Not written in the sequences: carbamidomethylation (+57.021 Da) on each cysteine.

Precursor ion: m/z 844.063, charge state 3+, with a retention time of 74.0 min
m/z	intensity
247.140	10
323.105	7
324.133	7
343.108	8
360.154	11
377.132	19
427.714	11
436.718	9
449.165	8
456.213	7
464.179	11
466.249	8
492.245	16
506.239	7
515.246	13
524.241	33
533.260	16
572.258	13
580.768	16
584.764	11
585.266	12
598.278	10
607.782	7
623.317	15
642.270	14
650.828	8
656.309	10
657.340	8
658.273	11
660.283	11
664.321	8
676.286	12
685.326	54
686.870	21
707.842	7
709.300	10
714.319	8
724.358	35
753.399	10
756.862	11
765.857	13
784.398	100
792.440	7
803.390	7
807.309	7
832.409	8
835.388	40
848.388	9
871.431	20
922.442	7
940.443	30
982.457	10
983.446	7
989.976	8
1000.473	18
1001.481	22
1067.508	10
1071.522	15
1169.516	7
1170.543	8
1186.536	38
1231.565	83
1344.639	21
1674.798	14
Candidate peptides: {"HVVYDAVSSSDALDAFETVYGER": "99%"}
Modifications: none
Molecular formula: C111H164N28O40
Explained intensity: 63%
Bond coverage: 11 of 22
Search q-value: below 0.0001
Protein match: Quinol:cytochrome c oxidoreductase iron-sulfur protein (SAMN05444388_101280, A0A1M5G6W1)
Protein's organism: Flavobacterium johnsoniae
Residues the ladder does not order: H1-A6, S9-D11, F16-E17, Y20-R23
Marked peaks: b7 = 784.398, b12 = 1231.565, b6 = 685.326, y7-H2O = 835.388, y10 = 1186.536, y6 = 724.358, y4 = 524.241, b9-H2O = 940.443, y8 iso1 = 1001.481, b13 = 1344.639, b8 = 871.431, int SSSD = 377.132, y8 = 1000.473, b11²⁺ = 580.768, y9 = 1071.522, y5 = 623.317, b15²⁺ = 765.857, y10-NH3²⁺ = 585.266, b15-H2O²⁺ = 756.862, y10-H2O²⁺ = 584.764, y8-H2O = 982.457, a6 = 657.340, y4-H2O = 506.239, y10-NH3 = 1169.516, y8-NH3 = 983.446

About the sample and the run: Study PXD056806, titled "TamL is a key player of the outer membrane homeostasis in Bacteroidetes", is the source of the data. Taxonomy: Flavobacterium johnsoniae. The sample: medium: CYE medium. Protein digestion was performed with trypsin. Instrument used: timsTOF Pro.